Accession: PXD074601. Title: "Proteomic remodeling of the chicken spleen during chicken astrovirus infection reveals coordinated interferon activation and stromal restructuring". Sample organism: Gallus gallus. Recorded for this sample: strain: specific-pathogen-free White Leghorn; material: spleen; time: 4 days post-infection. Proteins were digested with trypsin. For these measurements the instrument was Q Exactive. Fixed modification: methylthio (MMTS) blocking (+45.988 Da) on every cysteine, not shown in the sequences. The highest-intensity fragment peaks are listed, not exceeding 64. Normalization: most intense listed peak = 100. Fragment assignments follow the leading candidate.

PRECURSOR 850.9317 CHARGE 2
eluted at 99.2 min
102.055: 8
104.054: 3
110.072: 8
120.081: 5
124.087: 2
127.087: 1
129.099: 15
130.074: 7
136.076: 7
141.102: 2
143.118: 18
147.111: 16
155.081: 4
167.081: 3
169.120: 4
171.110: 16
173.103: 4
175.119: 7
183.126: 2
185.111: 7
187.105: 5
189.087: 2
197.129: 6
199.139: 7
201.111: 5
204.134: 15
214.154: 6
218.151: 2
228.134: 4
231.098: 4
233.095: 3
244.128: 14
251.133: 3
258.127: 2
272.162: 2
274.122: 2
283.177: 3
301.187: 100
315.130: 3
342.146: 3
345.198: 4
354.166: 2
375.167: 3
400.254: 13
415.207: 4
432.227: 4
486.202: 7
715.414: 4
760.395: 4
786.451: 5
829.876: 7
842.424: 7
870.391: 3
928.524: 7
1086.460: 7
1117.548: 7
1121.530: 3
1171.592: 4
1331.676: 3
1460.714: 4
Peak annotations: imm. E = 102.055 | imm. M = 104.054 | internal PG-CO = 127.087 | a2 = 143.118 | y1 = 147.111 | internal PG = 155.081 | b2 = 171.110 | y2-NH3 = 187.105 | internal VP = 197.129 | y2 = 204.134 | internal ET = 231.098 | a3 = 272.162 | internal AAM = 274.122 | y3-H2O = 283.177 | y3 = 301.187 | internal NEA = 315.130 | y4 = 400.254 | y7 = 715.414 | y8 = 786.451 | prec-NH3^2+ = 842.424 | y10 = 928.524 | y12 = 1171.592
Candidates:
  GLETENEAAAMALVPGK (firm)
PTMs: none | Error: +2.2 ppm | Matched intensity: 57% | Bond coverage: 9 of 16 | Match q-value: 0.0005 | Protein's organism: Gallus gallus | Neutral mass: 1699.849 Da | Stretches of unproven order: G1-L2, E3-E5, N6-E7, M11-L13